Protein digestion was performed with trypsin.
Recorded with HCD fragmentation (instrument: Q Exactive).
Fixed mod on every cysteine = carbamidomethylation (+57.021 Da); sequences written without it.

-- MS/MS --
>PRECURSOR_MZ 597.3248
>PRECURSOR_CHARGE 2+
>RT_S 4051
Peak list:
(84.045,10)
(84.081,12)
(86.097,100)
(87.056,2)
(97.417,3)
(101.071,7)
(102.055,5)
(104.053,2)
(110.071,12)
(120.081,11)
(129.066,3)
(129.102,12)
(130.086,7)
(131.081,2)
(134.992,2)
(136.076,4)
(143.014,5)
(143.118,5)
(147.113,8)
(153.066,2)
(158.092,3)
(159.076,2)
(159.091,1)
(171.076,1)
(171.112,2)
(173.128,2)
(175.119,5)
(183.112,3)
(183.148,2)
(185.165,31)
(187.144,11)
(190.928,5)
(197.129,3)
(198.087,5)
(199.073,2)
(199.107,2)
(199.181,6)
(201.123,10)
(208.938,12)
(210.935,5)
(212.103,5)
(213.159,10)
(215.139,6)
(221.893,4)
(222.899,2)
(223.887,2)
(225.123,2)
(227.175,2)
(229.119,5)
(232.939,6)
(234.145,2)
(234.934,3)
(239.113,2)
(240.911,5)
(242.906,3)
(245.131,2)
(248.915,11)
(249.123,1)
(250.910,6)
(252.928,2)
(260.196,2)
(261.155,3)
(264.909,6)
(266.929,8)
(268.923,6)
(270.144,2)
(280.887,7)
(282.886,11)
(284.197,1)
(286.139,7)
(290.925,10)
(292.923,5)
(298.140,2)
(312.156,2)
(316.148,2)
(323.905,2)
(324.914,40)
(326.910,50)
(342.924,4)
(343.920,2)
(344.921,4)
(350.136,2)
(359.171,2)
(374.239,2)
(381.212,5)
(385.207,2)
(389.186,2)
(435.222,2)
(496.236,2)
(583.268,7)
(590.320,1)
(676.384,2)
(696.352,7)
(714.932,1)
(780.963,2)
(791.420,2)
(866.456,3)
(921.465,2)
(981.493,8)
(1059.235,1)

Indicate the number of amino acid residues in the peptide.
It contains 11 residues.

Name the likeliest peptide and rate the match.
VIDGILSDFSK
Confidence in the match: very strong

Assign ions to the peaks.
  84.081 K-NH3 immonium
  86.097 L/I immonium
  120.081 F immonium
  129.102 y_1-H2O
  130.086 y_1-NH3
  147.113 y_1
  185.165 a_2
  213.159 b_2
  234.145 y_2
  284.197 int(GIL)
  286.139 int(IDG)
  298.140 int(LSD-H2O)
  316.148 int(LSD)
  350.136 int(SDF)
  381.212 y_3
  385.207 b_4
  496.236 y_4
  583.268 y_5
  696.352 y_6
  791.420 y_7-H2O
  866.456 y_8
  981.493 y_9

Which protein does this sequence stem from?
Beta-hexosaminidase 3 (HEXO3, Q8L7S6), residues 306 to 316 (other genes whose proteins hold it: 3).

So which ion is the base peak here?
The ion observed at m/z 86.097 is L/I immonium. It represents the immonium ion of leucine or isoleucine.

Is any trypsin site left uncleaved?
No site was missed.

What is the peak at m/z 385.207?
The annotation at m/z 385.207 is b_4, which stands for the first 4 residues (VIDG), charge 1+.